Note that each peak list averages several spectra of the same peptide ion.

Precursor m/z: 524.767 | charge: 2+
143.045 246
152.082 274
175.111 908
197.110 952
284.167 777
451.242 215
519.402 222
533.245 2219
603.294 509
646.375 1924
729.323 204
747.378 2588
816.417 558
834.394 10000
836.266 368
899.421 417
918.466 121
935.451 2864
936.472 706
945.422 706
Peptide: LTSTLDNER
How sure: high, 99%
Mods: none | Molecular formula: C42H73N13O18 | Calculated mass: 1047.5197 Da | Cleavages seen: 4 of 8
Fragment matches:
mz,ion
284.167,b3-H2O
533.245,y4
729.323,y6-H2O
747.378,y6
816.417,y7-H2O
834.394,y7
935.451,y8

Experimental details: Taxon: Escherichia coli. Ions fragmented via HCD.